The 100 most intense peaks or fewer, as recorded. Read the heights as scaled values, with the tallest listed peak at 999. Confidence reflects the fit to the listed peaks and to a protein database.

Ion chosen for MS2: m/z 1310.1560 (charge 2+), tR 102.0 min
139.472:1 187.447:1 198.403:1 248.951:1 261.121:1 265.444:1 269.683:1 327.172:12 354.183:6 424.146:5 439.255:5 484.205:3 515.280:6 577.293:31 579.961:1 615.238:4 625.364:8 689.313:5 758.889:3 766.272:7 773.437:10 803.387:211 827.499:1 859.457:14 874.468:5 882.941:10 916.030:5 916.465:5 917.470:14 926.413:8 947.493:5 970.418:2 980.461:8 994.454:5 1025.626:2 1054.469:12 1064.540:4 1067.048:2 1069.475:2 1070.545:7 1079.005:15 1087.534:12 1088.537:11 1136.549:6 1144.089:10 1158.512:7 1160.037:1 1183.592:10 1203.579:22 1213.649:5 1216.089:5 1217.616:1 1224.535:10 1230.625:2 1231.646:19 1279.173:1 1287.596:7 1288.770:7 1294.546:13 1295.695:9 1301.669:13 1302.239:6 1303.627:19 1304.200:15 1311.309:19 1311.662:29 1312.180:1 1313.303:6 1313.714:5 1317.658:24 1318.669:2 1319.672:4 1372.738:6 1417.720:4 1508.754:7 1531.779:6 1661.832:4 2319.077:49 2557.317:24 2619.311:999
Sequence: SFVLPVESTQDVSSQVIPESSEVR [weak]
Precursor neutral mass: 2618.297 Da
Peaks accounted for: 577.293 [y5], 803.387 [y7], 916.465 [y8], 1230.625 [y11], 1317.658 [y12], 859.457 [b8], 1203.579 [b11], 689.313 [y6-NH3], 980.461 [y18-NH3²⁺], 625.364 [b6-H2O], 1070.545 [b10-H2O], 2619.311 [p], 439.255 [int LPVE], 1318.669 [y12 13C]

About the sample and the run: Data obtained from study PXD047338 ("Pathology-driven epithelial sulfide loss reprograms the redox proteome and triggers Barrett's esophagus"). The sample comes from Homo sapiens. Recorded for this sample: material: esophageal biopsy. The proteins underwent trypsin digestion. Spectra were acquired on timsTOF Pro 2.